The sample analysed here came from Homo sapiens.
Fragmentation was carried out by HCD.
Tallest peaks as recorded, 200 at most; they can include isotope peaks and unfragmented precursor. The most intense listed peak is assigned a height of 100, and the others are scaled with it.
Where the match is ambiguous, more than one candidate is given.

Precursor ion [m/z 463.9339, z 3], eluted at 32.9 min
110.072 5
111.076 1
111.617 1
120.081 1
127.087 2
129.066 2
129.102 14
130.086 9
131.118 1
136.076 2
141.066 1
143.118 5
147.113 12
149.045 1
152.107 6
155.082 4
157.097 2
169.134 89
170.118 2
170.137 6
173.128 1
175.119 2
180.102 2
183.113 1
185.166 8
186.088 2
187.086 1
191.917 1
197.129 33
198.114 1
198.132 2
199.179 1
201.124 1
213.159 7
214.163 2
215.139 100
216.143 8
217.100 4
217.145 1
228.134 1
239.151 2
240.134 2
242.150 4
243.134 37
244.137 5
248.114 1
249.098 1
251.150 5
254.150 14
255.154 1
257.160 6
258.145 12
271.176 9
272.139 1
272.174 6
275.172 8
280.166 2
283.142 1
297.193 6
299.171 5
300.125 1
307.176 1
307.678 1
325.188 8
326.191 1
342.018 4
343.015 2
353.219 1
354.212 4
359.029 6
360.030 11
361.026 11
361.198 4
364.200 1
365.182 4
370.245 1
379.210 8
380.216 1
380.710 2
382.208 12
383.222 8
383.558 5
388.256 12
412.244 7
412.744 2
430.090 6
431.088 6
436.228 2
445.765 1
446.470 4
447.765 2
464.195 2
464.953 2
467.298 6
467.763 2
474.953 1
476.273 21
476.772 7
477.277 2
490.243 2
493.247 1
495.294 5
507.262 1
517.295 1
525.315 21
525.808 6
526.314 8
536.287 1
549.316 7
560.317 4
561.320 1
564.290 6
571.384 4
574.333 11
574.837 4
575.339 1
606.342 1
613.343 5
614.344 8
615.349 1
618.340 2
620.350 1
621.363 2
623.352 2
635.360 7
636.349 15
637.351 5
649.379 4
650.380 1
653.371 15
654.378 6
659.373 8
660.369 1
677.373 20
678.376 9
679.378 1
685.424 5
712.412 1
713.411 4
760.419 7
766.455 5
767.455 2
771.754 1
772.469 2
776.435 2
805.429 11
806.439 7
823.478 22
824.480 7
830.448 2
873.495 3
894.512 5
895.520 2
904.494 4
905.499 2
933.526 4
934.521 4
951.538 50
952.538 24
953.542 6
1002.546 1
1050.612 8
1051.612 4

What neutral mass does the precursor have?
Evaluating 3 × (m/z − 1.00728) gives 1388.780 Da.

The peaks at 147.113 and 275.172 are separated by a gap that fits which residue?
Taking the difference yields 128.059, in agreement with glutamine (Q), residue mass 128.059.

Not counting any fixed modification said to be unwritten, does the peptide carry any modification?
No, none.

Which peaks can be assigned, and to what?
110.072 immonium H; 111.076 immonium H M+1; 129.066 int(GA); 129.102 y1-H2O; 130.086 y1-NH3; 147.113 y1; 157.097 int(VG); 169.134 int(PV-CO); 170.137 int(PV-CO) M+1; 186.088 int(GAG); 197.129 int(PV); 198.132 int(PV) M+1; 215.139 a2; 216.143 a2 M+1; 217.145 a2 M+2; 228.134 int(VGA); 242.150 int(IQ); 243.134 b2; 244.137 b2 M+1; 251.150 int(HL); 254.150 int(PVG); 255.154 int(PVG) M+1; 257.160 y2-H2O; 258.145 y2-NH3; 275.172 y2; 299.171 int(GIQ); 325.188 int(PVGA); 326.191 int(PVGA) M+1; 370.245 y3-H2O; 379.210 int(IQH); 380.216 int(IQH) M+1; 382.208 int(PVGAG); 383.222 y11+++; 383.558 y11+++ M+1; 388.256 y3; 412.244 y7++; 412.744 y7++ M+1; 436.228 int(GIQH); 447.765 y8++; 467.763 y9-NH3++; 476.273 y9++; 476.772 y9++ M+1; 477.277 y9++ M+2; 495.294 int(PVGAGI); 517.295 y10-NH3++; 525.315 y4; 525.808 y10++; 526.314 y4 M+1; 574.333 y11++; 574.837 y11++ M+1; 575.339 y11++ M+2; 613.343 b12-H2O++; 636.349 y5-NH3; 637.351 y5-NH3 M+1; 653.371 y5; 654.378 y5 M+1; 766.455 y6; 767.455 y6 M+1; 823.478 y7; 824.480 y7 M+1; 894.512 y8; 895.520 y8 M+1; 951.538 y9; 952.538 y9 M+1; 953.542 y9 M+2; 1002.546 b10; 1050.612 y10; 1051.612 y10 M+1

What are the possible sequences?
LEPVGAGIQHLQK
Certainty: firm, 99%
Close rivals: none close